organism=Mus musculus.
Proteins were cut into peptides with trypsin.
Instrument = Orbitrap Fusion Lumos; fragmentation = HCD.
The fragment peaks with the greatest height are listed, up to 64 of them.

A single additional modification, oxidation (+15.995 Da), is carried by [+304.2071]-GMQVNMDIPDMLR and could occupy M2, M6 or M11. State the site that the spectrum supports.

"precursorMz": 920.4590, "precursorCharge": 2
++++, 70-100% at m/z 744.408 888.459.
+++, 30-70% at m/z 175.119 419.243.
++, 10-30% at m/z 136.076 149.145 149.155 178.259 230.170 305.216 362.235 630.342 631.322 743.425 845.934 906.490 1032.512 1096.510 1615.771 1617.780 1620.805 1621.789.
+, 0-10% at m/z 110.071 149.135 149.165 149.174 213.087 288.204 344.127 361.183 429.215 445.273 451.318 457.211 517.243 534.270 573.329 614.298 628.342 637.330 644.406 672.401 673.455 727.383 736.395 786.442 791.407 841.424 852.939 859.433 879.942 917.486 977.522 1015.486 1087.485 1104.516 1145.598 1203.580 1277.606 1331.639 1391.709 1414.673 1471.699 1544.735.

The signal assigned to b3 at 637.330, y9 at 1104.516 and y10 at 1203.580 is compatible with M2 and not with M6. Evidence: y3 at 419.243, y5 at 631.322 and y6 at 744.408. Fits M2. Does not fit M11. The site turns out to be M2: [+304.2071]-GM[+15.9949]QVNMDIPDMLR.

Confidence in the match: 99%
Interpreted peaks:
175.119 → y1
288.204 → y2
419.243 → y3
534.270 → y4
631.322 → y5
744.408 → y6
859.433 → y7
1104.516 → y9
1203.580 → y10
1331.639 → y11
362.235 → b1
637.330 → b3
736.395 → b4
1096.510 → b7
517.243 → y4-NH3
614.298 → y5-NH3
727.383 → y6-NH3
841.424 → y7-H2O
1087.485 → y9-NH3
1414.673 → y12-CH4SO
445.273 → b2-CH4SO
573.329 → b3-CH4SO
672.401 → b4-CH4SO
786.442 → b5-CH4SO
917.486 → b6-CH4SO
1032.512 → b7-CH4SO
1145.598 → b8-CH4SO
888.459 → prec-CH4SO++
344.127 → int(PDM)
457.211 → int(MDIP)
305.216 → tag ion